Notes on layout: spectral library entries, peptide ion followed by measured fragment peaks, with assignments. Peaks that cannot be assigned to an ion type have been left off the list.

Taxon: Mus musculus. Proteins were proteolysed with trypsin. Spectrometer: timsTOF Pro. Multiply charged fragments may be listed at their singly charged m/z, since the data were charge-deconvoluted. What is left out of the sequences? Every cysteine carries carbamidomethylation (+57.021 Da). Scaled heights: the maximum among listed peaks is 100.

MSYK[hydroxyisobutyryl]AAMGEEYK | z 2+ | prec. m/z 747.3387
364.134 Th / 1 b3-H2O, 439.220 Th / 3 y3, 465.233 Th / 3 internal SYK[hydroxyisobutyryl]
568.279 Th / 5 a4, 596.275 Th / 15 b4, 625.283 Th / 9 y5
667.307 Th / 2 b5, 720.342 Th / 2 b6-H2O, 756.323 Th / 7 y6
827.361 Th / 20 y7, 851.372 Th / 1 b7-H2O, 869.384 Th / 2 b7
898.396 Th / 28 y8, 1112.531 Th / 11 y9, 1275.597 Th / 14 y10
1493.669 Th / 100 precursor
Confidence in the match: very likely